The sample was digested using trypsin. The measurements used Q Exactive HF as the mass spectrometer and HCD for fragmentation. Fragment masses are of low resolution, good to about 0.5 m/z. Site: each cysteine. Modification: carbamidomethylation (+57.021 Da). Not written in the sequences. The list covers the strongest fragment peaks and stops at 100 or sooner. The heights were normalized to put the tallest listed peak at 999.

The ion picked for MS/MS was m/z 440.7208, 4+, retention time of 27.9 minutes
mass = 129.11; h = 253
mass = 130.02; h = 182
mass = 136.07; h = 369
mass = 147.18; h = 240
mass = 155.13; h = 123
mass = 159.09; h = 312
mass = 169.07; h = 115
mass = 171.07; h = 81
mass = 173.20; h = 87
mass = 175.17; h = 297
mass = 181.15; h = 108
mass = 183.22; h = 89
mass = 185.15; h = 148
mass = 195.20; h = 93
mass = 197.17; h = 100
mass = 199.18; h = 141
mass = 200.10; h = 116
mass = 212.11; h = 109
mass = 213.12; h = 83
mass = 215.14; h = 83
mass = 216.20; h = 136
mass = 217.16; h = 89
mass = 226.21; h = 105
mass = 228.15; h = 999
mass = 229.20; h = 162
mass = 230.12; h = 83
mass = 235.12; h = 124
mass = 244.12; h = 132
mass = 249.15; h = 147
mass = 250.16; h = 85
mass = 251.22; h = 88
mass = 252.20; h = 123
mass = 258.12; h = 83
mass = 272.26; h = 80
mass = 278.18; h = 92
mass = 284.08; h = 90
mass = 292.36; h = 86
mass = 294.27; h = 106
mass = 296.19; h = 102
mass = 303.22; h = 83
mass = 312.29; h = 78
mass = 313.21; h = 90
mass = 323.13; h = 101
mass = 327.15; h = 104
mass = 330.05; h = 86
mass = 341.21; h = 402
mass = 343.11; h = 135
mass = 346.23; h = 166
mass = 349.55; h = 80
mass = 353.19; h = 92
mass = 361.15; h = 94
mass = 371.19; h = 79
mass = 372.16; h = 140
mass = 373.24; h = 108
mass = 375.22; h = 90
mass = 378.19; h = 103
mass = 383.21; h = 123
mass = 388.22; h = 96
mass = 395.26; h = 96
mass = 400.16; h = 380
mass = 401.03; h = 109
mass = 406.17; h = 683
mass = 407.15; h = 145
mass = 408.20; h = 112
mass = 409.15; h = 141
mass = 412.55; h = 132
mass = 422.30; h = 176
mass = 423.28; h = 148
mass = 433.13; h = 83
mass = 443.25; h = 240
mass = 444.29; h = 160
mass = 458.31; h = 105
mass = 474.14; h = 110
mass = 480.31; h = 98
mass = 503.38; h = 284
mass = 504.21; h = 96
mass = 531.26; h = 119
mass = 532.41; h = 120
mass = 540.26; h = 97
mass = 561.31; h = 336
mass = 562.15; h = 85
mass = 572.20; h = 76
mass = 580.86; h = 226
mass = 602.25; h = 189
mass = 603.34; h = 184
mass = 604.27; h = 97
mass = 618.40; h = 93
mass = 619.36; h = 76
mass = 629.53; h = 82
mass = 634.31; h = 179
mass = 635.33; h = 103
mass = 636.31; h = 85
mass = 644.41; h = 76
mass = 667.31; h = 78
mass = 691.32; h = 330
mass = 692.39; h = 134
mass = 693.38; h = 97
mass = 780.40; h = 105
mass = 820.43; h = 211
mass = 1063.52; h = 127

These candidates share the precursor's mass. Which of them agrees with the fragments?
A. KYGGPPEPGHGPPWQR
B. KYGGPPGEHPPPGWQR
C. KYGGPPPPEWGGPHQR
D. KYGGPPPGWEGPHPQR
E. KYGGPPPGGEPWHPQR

D
Matches (b and y ions) = 13 for A, 13 for B, 14 for C, 18 for D and 14 for E.

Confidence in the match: 0.99
Peaks accounted for:
mz,ion
303.22,y2
400.16,y3
634.31,y5
691.32,y6
820.43,y7
1063.52,y9
532.41,y9++
580.86,y10++
629.53,y11++
406.17,b4
252.20,b5++
383.21,y3-NH3
388.22,b4-H2O
175.17,y1 or b3++
378.19,a4 or b8++
136.07,immonium Y
159.09,immonium W
401.03,y3 isotope
407.15,b4 isotope
692.39,y6 isotope